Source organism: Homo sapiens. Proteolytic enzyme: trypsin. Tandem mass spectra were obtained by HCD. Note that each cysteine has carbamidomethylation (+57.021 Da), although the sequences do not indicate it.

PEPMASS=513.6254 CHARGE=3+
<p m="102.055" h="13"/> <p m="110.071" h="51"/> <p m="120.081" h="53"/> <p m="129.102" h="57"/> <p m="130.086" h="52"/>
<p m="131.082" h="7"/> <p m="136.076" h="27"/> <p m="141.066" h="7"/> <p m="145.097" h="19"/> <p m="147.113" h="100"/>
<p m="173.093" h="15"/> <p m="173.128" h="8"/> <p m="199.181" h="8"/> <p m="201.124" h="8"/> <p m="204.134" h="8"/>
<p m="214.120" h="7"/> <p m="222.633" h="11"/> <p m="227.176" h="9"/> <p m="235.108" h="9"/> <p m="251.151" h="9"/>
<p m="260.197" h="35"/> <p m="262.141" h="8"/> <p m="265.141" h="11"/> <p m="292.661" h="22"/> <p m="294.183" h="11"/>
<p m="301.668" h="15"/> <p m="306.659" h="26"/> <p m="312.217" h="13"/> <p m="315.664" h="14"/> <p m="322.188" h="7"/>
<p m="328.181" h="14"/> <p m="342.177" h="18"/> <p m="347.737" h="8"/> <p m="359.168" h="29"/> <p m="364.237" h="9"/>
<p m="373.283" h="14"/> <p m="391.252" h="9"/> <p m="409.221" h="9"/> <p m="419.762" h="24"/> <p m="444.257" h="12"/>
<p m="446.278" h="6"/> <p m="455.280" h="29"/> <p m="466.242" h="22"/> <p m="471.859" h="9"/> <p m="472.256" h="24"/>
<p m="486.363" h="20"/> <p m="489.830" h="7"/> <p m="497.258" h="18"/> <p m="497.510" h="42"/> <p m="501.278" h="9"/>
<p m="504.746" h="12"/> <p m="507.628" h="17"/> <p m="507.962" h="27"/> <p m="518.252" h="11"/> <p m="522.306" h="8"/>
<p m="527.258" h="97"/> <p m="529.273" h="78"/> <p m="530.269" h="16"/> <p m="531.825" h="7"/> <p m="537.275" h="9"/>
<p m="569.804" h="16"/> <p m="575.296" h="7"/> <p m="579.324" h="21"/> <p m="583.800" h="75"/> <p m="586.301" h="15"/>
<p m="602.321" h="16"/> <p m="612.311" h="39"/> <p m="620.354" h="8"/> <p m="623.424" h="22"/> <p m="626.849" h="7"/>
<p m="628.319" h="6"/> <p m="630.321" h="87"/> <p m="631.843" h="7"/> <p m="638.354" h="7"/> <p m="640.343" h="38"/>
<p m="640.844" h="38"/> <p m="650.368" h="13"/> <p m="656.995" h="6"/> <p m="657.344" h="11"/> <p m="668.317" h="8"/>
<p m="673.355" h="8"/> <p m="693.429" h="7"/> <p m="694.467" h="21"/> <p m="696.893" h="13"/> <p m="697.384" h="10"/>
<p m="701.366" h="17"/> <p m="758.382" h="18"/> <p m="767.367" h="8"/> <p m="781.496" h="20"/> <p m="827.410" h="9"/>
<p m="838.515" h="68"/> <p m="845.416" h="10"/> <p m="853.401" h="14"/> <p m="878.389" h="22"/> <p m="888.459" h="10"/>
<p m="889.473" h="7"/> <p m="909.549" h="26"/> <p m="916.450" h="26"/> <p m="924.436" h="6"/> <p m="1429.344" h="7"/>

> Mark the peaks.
[(147.113, "y1"), (260.197, "y2"), (373.283, "y3"), (486.363, "y4"), (623.424, "y5"), (312.217, "y5++"), (694.467, "y6"), (347.737, "y6++"), (781.496, "y7"), (391.252, "y7++"), (838.515, "y8"), (419.762, "y8++"), (909.549, "y9"), (455.280, "y9++"), (359.168, "b3"), (472.256, "b4"), (529.273, "b5"), (265.141, "b5++"), (630.321, "b6"), (315.664, "b6++"), (701.366, "b7"), (758.382, "b8"), (845.416, "b9"), (916.450, "b10"), (527.258, "b11++"), (583.800, "b12++"), (640.343, "b13++"), (696.893, "b14++"), (129.102, "y1-H2O"), (130.086, "y1-NH3"), (446.278, "y9-H2O++"), (612.311, "b6-H2O"), (306.659, "b6-H2O++"), (342.177, "b7-H2O++"), (827.410, "b9-H2O"), (518.252, "b11-H2O++"), (575.296, "b12-NH3++"), (444.257, "a4"), (501.278, "a5"), (888.459, "a10"), (507.628, "p-H2O+++"), (145.097, "TA-CO internal"), (173.093, "TA internal"), (173.128, "SL-CO internal"), (199.181, "LI-CO internal"), (201.124, "SL internal"), (227.176, "LI internal"), (251.151, "HL internal"), (322.188, "AHL internal"), (364.237, "HLI internal"), (409.221, "SAHL internal"), (110.071, "immonium H"), (507.962, "p-H2O+++ isotope"), (640.844, "b13++ isotope")]

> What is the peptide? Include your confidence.
- RDSLGTAGSAHLIIK	0.99